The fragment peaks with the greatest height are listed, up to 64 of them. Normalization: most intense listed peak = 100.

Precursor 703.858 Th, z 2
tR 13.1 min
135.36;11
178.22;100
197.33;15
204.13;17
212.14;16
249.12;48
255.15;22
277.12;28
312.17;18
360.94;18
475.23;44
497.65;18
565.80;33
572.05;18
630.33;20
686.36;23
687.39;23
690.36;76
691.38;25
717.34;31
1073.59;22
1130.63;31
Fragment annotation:
- y2 +GK, 204.13
- y6, 690.36
- y10, 1073.59
- y11++ +G, 565.80
- y12++ +E, 630.33
- b2 +FE, 277.12
- a2, 249.12
Proposed sequence: FEGGPTKPFNQGK
Conf.: 90%
Lower-ranked matches: nothing close
Mods: none
Formula: C64H95N17O19
Calculated monoisotopic mass: 1405.6990 Da
Explained intensity: 37%
Bonds covered: 5 of 12
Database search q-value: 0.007
Neutral mass: 1405.701 Da

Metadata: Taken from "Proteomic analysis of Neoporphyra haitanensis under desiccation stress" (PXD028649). The analysed material came from Pyropia haitanensis. Conditions of this sample: material: thalli; treatment: desiccation to 5% relative water content. Proteins were proteolysed with trypsin. Data were collected with HCD fragmentation on Orbitrap Fusion Lumos.